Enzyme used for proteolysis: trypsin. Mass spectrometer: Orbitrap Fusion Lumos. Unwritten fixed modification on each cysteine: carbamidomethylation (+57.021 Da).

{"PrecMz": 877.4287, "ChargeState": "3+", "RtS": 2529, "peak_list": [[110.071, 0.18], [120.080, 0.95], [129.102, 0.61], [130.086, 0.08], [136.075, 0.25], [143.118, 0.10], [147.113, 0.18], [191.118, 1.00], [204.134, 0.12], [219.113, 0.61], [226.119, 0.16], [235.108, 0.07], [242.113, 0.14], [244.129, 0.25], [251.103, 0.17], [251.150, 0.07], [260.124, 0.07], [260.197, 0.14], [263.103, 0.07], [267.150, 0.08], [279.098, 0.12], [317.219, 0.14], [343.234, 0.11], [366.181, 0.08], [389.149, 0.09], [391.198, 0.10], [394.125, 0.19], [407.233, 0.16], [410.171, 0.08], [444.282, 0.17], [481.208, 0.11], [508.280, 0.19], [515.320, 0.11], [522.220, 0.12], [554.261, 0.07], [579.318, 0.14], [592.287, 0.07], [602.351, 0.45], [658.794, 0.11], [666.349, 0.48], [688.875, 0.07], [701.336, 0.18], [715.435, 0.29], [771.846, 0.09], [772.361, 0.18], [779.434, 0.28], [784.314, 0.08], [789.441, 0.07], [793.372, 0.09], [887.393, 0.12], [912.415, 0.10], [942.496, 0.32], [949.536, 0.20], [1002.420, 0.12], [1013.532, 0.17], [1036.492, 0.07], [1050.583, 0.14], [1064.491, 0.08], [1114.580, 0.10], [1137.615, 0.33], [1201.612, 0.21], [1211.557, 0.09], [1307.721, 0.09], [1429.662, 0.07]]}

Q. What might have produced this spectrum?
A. AFFDKYDDKEGISTAYISATM[+15.9949]LK (secure)

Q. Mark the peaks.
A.
  147.113 y1
  260.197 y2
  407.233 y3
  508.280 y4
  579.318 y5
  666.349 y6
  779.434 y7
  942.496 y8
  1013.532 y9
  1114.580 y10
  1201.612 y11
  219.113 b2
  366.181 b3
  481.208 b4
  772.361 b6
  887.393 b7
  1002.420 b8
  658.794 b11^2
  1429.662 b12
  129.102 y1-H2O
  130.086 y1-NH3
  343.234 y3-CH4SO
  444.282 y4-CH4SO
  515.320 y5-CH4SO
  602.351 y6-CH4SO
  715.435 y7-CH4SO
  949.536 y9-CH4SO
  1050.583 y10-CH4SO
  1137.615 y11-CH4SO
  1307.721 y13-CH4SO
  191.118 a2
  235.108 AY internal
  242.113 STA-H2O internal
  244.129 DK internal
  251.103 YD-CO internal
  260.124 STA internal
  263.103 FD internal
  279.098 YD internal
  391.198 FDK internal
  394.125 YDD internal
  410.171 FFD internal
  522.220 DKYD internal
  554.261 FDKY internal
  120.080 immonium F
  136.075 immonium Y

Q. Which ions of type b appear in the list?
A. b2, b3, b4, b6, b7, b8, b11 and b12.

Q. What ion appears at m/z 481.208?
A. m/z 481.208, ion b4, the first 4 residues (AFFD), charge 1+.

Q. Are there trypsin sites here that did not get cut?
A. Total missed: 2 (after K5 and K9).